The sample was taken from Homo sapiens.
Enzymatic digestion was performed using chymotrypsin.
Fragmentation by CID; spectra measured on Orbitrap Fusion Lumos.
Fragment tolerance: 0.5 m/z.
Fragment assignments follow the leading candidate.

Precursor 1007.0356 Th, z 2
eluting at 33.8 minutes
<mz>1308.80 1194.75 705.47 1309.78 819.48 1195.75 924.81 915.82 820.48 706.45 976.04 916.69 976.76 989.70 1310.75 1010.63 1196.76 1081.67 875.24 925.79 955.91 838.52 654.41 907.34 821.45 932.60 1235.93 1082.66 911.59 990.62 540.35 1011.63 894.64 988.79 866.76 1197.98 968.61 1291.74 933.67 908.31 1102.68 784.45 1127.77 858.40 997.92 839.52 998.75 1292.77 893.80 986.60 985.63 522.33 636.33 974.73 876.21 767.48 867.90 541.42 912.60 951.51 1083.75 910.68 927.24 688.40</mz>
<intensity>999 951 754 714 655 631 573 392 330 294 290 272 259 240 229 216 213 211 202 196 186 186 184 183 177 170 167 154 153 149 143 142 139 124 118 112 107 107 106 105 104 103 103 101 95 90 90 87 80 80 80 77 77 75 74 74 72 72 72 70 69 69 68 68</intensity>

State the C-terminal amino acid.
Residue: phenylalanine (F).

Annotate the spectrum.
y6 (705.47), y7 +N (819.48), y8 +L (932.60), y10 +VA (1102.68), b9 (911.59), b10 +V (1010.63), b11 +A (1081.67), b12 +L (1194.75), b13 +N (1308.80), b15²⁺ +PQ (767.48), b18²⁺ +NTV (924.81), y6-NH3 (688.40), y9-H2O (985.63), y9-NH3 (986.60), b13-NH3 (1291.74), y6+i (706.45), y7+i (820.48), b9+i (912.60), y8+i (933.67), b10+i (1011.63), b11+i (1082.66), b12+i (1195.75), b13-NH3+i (1292.77), b13+i (1309.78)

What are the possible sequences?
{"LIGDAAKNQVALNPQNTVF": "99%"}

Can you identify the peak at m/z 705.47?
The m/z 705.47 peak is y6, meaning the last 6 residues (PQNTVF), charge 1+.

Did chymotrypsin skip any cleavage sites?
Yes, 2; the enzyme did not cut after L1 and L12.

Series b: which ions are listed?
b9, b10, b11, b12, b13, b15 and b18.

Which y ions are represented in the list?
y6, y7, y8 and y10.